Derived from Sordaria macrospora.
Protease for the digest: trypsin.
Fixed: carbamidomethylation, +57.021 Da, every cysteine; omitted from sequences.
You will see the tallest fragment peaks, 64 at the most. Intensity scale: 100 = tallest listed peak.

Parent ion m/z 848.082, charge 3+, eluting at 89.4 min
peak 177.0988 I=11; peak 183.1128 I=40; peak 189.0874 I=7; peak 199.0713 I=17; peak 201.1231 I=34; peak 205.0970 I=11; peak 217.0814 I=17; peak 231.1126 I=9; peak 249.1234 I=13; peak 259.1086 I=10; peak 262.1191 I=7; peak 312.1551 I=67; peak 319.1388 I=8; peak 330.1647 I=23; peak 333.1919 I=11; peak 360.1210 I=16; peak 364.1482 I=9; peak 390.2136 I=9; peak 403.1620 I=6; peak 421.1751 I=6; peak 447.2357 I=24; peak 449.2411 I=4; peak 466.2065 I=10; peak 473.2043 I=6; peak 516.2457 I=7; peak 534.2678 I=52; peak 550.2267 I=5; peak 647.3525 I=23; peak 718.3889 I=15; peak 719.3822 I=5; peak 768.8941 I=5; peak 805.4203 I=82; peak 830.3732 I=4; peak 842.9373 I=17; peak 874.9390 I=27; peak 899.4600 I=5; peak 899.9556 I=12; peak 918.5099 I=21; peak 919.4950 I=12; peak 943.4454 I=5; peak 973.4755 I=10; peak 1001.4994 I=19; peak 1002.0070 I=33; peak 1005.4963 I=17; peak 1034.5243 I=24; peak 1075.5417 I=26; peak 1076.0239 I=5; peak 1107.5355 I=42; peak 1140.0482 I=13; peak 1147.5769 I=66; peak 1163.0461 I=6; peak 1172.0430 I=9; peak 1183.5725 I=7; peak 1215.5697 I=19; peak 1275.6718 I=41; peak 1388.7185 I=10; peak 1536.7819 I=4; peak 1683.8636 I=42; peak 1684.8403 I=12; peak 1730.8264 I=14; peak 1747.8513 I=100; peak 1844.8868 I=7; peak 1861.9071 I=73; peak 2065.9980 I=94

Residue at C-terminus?
K (lysine).

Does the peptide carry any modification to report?
Yes. Modification list: oxidation on M10.

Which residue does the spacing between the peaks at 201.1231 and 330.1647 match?
The step is 129.0416; glutamate (E) has residue mass 129.0426 and matches it.

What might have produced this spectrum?
LSEFGFNPDM(ox)IKNDISALSGGWK (secure)

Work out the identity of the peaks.
* 1747.8513 = y16
* 2065.9980 = y19
* 805.4203 = y8
* 1861.9071 = y17
* 312.1551 = b3-H2O
* 1147.5769 = y11
* 534.2678 = y5
* 1683.8636 = y16-CH4SO
* 1275.6718 = y12
* 183.1128 = b2-H2O
* 201.1231 = b2
* 447.2357 = y4
* 330.1647 = b3
* 647.3525 = y6
* 918.5099 = y9
* 217.0814 = int SE
* 199.0713 = int SE-H2O
* 360.1210 = int PDM(ox)
* 718.3889 = y7
* 1730.8264 = y16-NH3
* 333.1919 = y2
* 205.0970 = int FG
* 466.2065 = int FGFN
* 390.2136 = y3
* 364.1482 = int SEF
* 319.1388 = int GFN
* 1844.8868 = y17-NH3
* 262.1191 = int FN
* 189.0874 = int SE-CO
* 516.2457 = b5-H2O
* 473.2043 = int PDM(ox)I
* 421.1751 = int SEFG
* 1163.0461 = y21-NH3^2

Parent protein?
Elongation factor 3 (SMACR_03040, A0A8S8ZNZ7), residues 539 to 561.

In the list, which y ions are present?
y2, y3, y4, y5, y6, y7, y8, y9, y11, y12, y16, y17 and y19.